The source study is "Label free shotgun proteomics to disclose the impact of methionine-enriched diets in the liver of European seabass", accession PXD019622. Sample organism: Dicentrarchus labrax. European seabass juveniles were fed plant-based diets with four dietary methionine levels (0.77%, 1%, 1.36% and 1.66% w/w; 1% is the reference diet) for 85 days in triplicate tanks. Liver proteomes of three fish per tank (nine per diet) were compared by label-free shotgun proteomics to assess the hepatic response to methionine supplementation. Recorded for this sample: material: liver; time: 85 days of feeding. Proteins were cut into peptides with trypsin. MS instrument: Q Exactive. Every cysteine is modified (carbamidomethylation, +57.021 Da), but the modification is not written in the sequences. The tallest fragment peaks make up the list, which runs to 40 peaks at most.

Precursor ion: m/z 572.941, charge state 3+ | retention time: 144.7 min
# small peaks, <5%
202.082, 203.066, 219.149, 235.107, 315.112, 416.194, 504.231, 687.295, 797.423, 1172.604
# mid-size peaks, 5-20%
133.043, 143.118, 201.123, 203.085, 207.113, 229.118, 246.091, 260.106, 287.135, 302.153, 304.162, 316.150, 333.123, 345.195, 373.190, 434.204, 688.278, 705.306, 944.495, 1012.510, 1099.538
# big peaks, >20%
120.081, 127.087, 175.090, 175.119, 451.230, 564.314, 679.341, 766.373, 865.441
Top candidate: AMGIMNSFVSDIFER (prob. 0.99)
Chemical formula: C75H117N19O23S2
Share of listed intensity explained: 87%
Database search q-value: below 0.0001
Residues the ladder does not order: A1-M2
Peak assignments: 120.081 imm. F; 766.373 y6; 564.314 y4; 865.441 y7; 451.230 y3; 175.119 y1; 175.090 a2; 679.341 y5; 201.123 int DI-CO; 203.085 b2; 260.106 b3; 1012.510 y8; 345.195 a4; 304.162 y2; 434.204 y3-NH3; 246.091 int MN; 373.190 b4; 229.118 int DI; 705.306 b7; 688.278 b7-NH3; 1099.538 y9; 287.135 y2-NH3; 333.123 int MNS; 316.150 int SDI; 207.113 int SF-CO; 302.153 int MGI; 235.107 int SF; 687.295 b7-H2O; 202.082 int NS; 315.112 int MNS-H2O; 416.194 int GIMN; 203.066 int SD; 504.231 b5